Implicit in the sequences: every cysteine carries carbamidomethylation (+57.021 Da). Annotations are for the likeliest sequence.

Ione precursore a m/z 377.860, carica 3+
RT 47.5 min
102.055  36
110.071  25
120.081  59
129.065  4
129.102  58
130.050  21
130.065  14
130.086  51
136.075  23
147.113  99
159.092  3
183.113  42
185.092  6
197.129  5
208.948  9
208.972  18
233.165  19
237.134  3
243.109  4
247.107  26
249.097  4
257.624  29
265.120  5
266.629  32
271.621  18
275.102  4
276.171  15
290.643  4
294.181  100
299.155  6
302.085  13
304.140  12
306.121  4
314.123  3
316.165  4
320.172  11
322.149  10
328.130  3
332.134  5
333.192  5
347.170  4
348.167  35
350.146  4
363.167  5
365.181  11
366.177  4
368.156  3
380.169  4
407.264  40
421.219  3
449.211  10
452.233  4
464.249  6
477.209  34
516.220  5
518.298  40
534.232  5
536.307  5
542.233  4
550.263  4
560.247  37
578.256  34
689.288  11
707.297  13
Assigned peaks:
102.055: a1
110.071: H immonium
120.081: F immonium
129.102: y1-H2O
130.086: y1-NH3
147.113: y1
237.134: int. VH
276.171: y2-H2O
294.181: y2
348.167: b3-H2O
350.146: int. HET-H2O
366.177: b3
368.156: int. HET
407.264: y3
452.233: y7++
477.209: b4-H2O
518.298: y4-H2O
536.307: y4
578.256: b5-H2O
707.297: b6-H2O
Top candidate: EVHETELFK [very high]
Monoisotopic mass: 1130.5608 Da; Precursor neutral mass: 1130.558 Da

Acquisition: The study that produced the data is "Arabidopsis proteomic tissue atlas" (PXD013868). The analysed material came from Arabidopsis thaliana. Proteins were digested with trypsin. Measured on Q Exactive HF (HCD).